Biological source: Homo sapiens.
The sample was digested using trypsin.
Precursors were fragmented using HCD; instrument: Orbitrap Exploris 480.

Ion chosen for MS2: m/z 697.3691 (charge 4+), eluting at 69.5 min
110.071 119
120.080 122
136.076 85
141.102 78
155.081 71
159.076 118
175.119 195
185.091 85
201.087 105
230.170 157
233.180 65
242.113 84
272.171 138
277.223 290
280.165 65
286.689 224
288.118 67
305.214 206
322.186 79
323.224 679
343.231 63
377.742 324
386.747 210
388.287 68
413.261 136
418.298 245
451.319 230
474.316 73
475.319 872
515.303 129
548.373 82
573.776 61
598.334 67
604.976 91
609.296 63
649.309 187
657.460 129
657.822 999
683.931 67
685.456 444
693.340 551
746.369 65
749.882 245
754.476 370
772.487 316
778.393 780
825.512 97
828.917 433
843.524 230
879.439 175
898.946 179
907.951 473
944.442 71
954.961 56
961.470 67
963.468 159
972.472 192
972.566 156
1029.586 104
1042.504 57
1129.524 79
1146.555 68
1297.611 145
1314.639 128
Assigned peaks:
* 155.08 = int GP
* 159.08 = int SA
* 175.12 = y1
* 201.09 = int AE
* 272.17 = y2
* 288.12 = int SAE
* 305.21 = cleaved tag
* 418.30 = b1
* 475.32 = b2
* 515.30 = y4
* 573.78 = y10 2+
* 609.30 = y11 2+
* 649.31 = y12-NH3 2+
* 657.46 = a4
* 657.82 = y12 2+
* 685.46 = b4
* 693.34 = y13 2+
* 749.88 = y14 2+
* 754.48 = b5-H2O
* 772.49 = b5
* 778.39 = y15 2+
* 825.51 = b6-H2O
* 828.92 = y16 2+
* 843.52 = b6
* 879.44 = y17 2+
* 898.95 = y18-H2O 2+
* 907.95 = y18 2+
* 944.44 = y8-NH3
* 961.47 = y8
* 963.47 = y19-H2O 2+
* 972.47 = y19 2+
* 972.57 = b7
* 1029.59 = b8
* 1042.50 = y21-H2O 2+
* 1129.52 = y10-NH3
* 1146.56 = y10
* 1297.61 = y12-NH3
* 1314.64 = y12
Top hit: (+304.21)-LGPLSAEGTTGLAPAGQTSEESRPR
Certainty: very strong
Other contenders: none in contention
Molecular formula: C111[13C]7H197N33[15N]2O42
Monoisotopic mass: 2785.4531 Da
Mass error: -2.1 ppm
Cleavages seen: 18 of 24
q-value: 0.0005
Order taken from the database: P3-L4, G16-Q17, T18-E21, S22-R23